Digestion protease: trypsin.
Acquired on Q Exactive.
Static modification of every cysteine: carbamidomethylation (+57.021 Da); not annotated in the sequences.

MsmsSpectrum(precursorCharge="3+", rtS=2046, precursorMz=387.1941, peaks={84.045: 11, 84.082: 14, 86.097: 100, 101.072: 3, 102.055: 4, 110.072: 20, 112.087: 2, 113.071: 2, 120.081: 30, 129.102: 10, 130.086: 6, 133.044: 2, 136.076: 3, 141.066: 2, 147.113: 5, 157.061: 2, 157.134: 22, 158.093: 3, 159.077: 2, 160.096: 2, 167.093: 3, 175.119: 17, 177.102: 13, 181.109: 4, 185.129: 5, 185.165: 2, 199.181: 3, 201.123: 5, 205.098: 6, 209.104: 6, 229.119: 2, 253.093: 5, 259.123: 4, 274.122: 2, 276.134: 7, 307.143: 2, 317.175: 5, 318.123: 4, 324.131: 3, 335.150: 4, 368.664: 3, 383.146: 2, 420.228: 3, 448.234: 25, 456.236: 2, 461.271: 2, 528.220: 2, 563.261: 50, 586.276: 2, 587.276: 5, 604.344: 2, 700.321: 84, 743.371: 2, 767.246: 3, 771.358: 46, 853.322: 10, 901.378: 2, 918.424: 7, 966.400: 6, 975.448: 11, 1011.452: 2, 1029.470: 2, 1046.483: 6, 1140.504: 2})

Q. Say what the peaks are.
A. 86.10 is immonium L/I, 110.07 is immonium H, 112.09 is immonium R-NH3, 120.08 is immonium F, 133.04 is immonium C(cam), 157.13 is a2, 158.09 is y1-NH3, 175.12 is y1, 177.10 is int GF-CO, 181.11 is int AH-CO, 185.13 is b2, 201.12 is int DI-CO, 205.10 is int GF, 209.10 is int AH, 229.12 is int DI, 253.09 is int HD, 274.12 is int IC, 276.13 is int AGF, 318.12 is y2-NH3, 324.13 is int AHD, 335.15 is y2, 448.23 is y3, 563.26 is y4, 700.32 is y5, 771.36 is y6, 918.42 is y7, 975.45 is y8, 1046.48 is y9

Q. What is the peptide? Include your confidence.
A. LAGFAHDICR
Estimated probability: 0.99

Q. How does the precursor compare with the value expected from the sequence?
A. The calculated m/z equals 387.1941; accordingly, the error equals 0.0 ppm.

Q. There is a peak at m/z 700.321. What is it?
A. Ion: y5. m/z: 700.321. Corresponds to the last 5 residues (HDICR), charge 1+.